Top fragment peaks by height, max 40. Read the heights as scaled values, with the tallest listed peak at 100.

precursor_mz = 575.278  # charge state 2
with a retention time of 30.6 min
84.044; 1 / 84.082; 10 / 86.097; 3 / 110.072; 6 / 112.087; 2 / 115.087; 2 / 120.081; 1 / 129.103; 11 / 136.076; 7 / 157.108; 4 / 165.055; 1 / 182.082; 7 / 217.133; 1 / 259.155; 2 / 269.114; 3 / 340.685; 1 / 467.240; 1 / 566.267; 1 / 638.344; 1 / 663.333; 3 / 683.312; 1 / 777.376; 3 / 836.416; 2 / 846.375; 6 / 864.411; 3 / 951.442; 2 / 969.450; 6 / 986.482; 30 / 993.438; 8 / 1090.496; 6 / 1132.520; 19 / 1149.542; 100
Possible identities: {"RFYGRNSSY": "99%"}
PTMs: none; Formula: C51H72N16O15; Calculated monoisotopic mass: 1148.5363 Da; Intensity explained: 59%; Bonds covered: 6 of 8; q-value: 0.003; Source protein: Ras GTPase-activating protein-binding protein 2 (G3BP2, Q9UN86); Location: 32-40; Organism: Homo sapiens; Observed mass: 1148.541 Da; Residues whose order the peaks leave open: G4-R5, N6-S7
Ion assignments: 182.082 is y1, 269.114 is y2, 683.312 is y6, 846.375 is y7, 993.438 is y8, 467.240 is b3, 340.685 is b5 2+, 663.333 is b5-NH3, 777.376 is b6-NH3, 864.411 is b7-NH3, 951.442 is b8-NH3, 566.267 is parent-H2O 2+, 1149.542 is parent, 112.087 is Imm-R-NH3, 120.081 is Imm-F, 136.076 is Imm-Y

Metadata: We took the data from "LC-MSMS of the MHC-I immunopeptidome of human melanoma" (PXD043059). In terms of species, the sample is from Homo sapiens. Tissue or cell lysis in CHAPS buffer, MHC I immunoprecipitation with W6/32 antibody beads, acid elution, C18 stage-tip peptide isolation; nanoLC-MS/MS on Orbitrap (Q Exactive HF / HF-X), positive mode, data-dependent acquisition. Sample conditions: extract: MHC class I immunoprecipitated peptides. Digestion: none; peptides measured without protease treatment.